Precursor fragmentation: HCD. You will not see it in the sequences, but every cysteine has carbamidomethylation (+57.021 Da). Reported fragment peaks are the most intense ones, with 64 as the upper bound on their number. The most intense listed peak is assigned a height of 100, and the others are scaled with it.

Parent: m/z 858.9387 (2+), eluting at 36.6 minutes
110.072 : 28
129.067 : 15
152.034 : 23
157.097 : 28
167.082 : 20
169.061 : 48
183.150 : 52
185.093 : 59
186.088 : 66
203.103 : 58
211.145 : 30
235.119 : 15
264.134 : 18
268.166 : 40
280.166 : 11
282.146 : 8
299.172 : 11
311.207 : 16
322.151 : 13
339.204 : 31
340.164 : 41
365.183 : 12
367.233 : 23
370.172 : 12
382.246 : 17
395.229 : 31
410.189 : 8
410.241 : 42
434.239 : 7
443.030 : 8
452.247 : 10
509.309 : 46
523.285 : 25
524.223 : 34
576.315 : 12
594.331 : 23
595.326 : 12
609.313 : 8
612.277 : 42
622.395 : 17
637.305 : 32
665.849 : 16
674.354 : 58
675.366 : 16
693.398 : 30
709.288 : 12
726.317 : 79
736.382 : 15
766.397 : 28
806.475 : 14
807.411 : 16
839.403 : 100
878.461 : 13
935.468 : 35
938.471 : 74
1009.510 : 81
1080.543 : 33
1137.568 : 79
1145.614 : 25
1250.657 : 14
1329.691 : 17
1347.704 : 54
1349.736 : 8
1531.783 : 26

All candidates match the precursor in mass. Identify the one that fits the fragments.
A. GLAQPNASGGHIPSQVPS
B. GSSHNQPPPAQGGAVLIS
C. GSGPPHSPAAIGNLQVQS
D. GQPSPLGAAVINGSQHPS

Best fit: D
b and y ions matched to peaks: 1 for A, 0 for B, 0 for C and 16 for D.

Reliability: 99%
Marked peaks:
- imm. H, 110.072
- GA internal, 129.067
- b2-NH3, 169.061
- PL-CO internal, 183.150
- y2-H2O, 185.093
- b2, 186.088
- y2, 203.103
- PL internal, 211.145
- HP internal, 235.119
- PSP-H2O internal, 264.134
- PLG internal, 268.166
- PSP internal, 282.146
- GAAV internal, 299.172
- y3-H2O, 322.151
- PLGA internal, 339.204
- y3, 340.164
- b4, 370.172
- PSPL internal, 395.229
- PLGAA internal, 410.241
- PSPLG internal, 452.247
- PLGAAV internal, 509.309
- PSPLGA internal, 523.285
- y6, 612.277
- y14-NH3 2+, 665.849
- y14 2+, 674.354
- y7-NH3, 709.288
- y7, 726.317
- y16 2+, 766.397
- y8, 839.403
- y9, 938.471
- y10, 1009.510
- y11, 1080.543
- y12, 1137.568
- y13, 1250.657
- y14-H2O, 1329.691
- y14, 1347.704
- y16, 1531.783